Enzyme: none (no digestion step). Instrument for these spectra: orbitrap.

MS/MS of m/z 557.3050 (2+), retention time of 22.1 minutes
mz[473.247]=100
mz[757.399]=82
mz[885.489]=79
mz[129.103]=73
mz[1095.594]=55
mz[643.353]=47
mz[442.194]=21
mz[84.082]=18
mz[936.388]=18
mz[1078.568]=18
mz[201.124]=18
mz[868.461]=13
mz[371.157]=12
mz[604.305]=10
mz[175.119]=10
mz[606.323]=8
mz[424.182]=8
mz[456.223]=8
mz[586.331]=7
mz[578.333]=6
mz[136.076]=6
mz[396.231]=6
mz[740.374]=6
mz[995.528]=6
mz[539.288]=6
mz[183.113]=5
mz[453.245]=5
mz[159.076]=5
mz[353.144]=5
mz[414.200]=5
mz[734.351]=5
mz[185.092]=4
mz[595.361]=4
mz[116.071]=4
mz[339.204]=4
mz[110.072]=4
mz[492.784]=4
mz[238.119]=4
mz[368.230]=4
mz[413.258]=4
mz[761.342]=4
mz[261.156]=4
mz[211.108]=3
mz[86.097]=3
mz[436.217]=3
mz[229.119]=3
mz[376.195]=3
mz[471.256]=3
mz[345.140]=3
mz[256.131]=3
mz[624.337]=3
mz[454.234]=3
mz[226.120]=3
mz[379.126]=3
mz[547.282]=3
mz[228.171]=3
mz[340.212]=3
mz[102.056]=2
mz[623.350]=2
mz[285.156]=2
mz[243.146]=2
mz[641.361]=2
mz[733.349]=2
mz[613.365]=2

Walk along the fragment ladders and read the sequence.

Taking the precursor at m/z 557.3050 with its charge of 2+, we get a neutral mass of 1112.595 Da.

y ions in order from the C-terminus, measured from water plus a proton (19.018):
y1 175.119: +156.101 = R
y3 376.195: +201.076 = perhaps N + S (order unknown)
y4 473.247: +97.052 = P
y5 586.331: +113.084 = L/I
y6 643.353: +57.022 = G
y7 757.399: +114.046 = N
y8 885.489: +128.090 = K
Delta (MH+ - last y): 228.11 = perhaps D + L/I, or E + V (order unknown)

Reading the b ions from the N-terminus, with a proton (1.007) as the start:
b2 229.119: +228.112 = perhaps D + L/I, or E + V, or M + P (order unknown)
b4 471.256: +242.137 = perhaps E + L/I, or K + N (order unknown)
b6 641.361: +170.105 = perhaps A + V, or G + L/I (order unknown)

From these steps alone: {228.112}KNGLP{201.076}R. Read L as L or I.

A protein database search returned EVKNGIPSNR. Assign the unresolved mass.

228.112 = EV (calculated 228.111)
201.076 = SN (calculated 201.075)
Total: 1112.594 Da calculated, 1112.595 Da from the precursor.

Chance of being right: 99%
Assigned peaks:
473.247  y4
757.399  y7
885.489  y8
643.353  y6
84.082  imm. K-NH3
201.124  a2
868.461  y8-NH3
175.119  y1
456.223  y4-NH3
586.331  y5
740.374  y7-NH3
453.245  b4-H2O
185.092  internal PS
339.204  b3-H2O
492.784  y9²⁺
211.108  b2-H2O
86.097  imm. L/I
229.119  b2
376.195  y3
471.256  b4
256.131  b5-NH3²⁺
624.337  b6-NH3
454.234  b4-NH3
228.171  internal VK
102.056  a1
623.350  b6-H2O
285.156  y5-NH3²⁺
243.146  internal KN
641.361  b6
613.365  a6